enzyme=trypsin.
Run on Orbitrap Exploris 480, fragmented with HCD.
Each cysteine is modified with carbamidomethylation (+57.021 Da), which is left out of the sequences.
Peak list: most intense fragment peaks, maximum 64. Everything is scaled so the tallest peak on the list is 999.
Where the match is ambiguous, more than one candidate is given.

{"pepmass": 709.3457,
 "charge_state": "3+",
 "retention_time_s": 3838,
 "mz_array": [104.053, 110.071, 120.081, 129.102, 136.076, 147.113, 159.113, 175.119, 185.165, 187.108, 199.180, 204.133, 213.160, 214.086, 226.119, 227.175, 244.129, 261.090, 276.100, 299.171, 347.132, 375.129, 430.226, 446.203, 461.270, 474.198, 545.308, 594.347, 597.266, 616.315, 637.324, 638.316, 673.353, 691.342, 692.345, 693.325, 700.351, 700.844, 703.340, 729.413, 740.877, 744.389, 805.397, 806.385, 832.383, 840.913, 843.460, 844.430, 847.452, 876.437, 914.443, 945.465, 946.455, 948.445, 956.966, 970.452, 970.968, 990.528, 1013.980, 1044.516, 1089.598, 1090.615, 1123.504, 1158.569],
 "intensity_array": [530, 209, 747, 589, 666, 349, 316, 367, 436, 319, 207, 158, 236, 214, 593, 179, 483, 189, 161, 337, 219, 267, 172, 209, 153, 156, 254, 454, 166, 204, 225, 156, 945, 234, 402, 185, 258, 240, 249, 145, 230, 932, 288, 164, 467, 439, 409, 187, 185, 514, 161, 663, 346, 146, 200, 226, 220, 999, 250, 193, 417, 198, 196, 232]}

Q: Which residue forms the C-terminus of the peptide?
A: Lysine, written K.

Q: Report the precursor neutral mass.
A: 2125.015 Da, where the mass equals 3 times (m/z − 1.00728).

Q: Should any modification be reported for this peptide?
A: No, nothing to report.

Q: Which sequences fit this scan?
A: VSGMAAEGGNYVFVAPDKEGK
P(correct): 0.99

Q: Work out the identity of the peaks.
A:
immonium M: 104.053
immonium F: 120.081
y1-H2O: 129.102
immonium Y: 136.076
y1: 147.113
a2: 159.113
b2: 187.108
y2: 204.133
b3-H2O: 226.119
b3: 244.129
int. SGM: 276.100
b5: 446.203
y4: 461.270
y10++: 545.308
y6: 673.353
parent-H2O+++: 703.340
y14++: 740.877
y7: 744.389
y15++: 805.397
y16++: 840.913
y8: 843.460
y17++: 876.437
y19++: 970.452
y9: 990.528
y20++: 1013.980
y10: 1089.598

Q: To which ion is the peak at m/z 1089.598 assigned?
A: The peak at m/z 1089.598 belongs to y10, i.e. the last 10 residues (VFVAPDKEGK), charge 1+.

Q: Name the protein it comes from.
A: DUF5017 domain-containing protein (DWZ32_12155, A0AB37MBX6, Bacteroides intestinalis), residues 208 to 228 (not unique: other genes encoding it, 2).

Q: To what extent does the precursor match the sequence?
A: Against the calculated m/z of 709.3456, the error is +0.1 ppm.